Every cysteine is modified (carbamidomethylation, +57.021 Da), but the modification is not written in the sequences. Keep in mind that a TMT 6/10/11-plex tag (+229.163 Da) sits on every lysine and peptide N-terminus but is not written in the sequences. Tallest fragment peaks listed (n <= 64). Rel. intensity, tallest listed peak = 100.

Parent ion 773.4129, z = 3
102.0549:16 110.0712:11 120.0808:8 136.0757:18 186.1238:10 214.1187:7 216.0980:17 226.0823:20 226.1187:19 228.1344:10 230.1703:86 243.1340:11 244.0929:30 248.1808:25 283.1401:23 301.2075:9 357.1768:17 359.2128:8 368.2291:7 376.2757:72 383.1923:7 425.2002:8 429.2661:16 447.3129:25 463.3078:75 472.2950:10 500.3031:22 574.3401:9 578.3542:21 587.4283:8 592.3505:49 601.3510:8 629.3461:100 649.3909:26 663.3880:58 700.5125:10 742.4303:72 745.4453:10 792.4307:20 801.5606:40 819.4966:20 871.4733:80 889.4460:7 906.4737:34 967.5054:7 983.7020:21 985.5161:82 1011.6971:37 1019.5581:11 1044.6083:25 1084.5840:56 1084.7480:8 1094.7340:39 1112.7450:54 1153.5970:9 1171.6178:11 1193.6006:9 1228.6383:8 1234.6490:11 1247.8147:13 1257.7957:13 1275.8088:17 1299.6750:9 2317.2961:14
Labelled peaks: 376.2757: y1 +K, 463.3078: y2 +S, 592.3505: y3 +E, 663.3880: y4 +A, 792.4307: y5 +E, 906.4737: y6 +N, 1019.5581: y7 +L, 1234.6490: y10 +SGA, 301.2075: b1 +A, 429.2661: b2 +Q, 500.3031: b3 +A, 629.3461: b4 +E, 742.4303: b5 +L, 871.4733: b6 +E, 985.5161: b7 +N, 1084.5840: b8 +V, 1171.6178: b9 +S, 1228.6383: b10 +G, 1299.6750: b11 +A, 574.3401: y3-H2O, 889.4460: y6-NH3, 967.5054: b7-H2O, 1153.5970: b9-H2O, 601.3510: a4, 186.1238: internal-NV-CO, 214.1187: internal-NV, 216.0980: internal-SGA, 226.0823: internal-EN-H2O, 228.1344: internal-LN, 243.1340: internal-EL, 244.0929: internal-EN, 357.1768: internal-LEN, 102.0549: E immonium, 230.1703: intact tag
Rank 1: AQAELENVSGALNEAESK
Chance of being right: 99%
Explained intensity: 66%
Species: Homo sapiens
Stretches of unproven order: none

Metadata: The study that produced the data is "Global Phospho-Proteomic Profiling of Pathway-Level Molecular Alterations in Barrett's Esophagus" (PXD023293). Sample source (organism): Homo sapiens. The sample: material: esophageal biopsy; multiplexed: Barrett's esophagus, paired adjacent normal and non-Barrett's control biopsies. enzyme=trypsin. Source instrument: Q Exactive HF-X. Charge deconvolution was applied to those fragments whose charge was readable.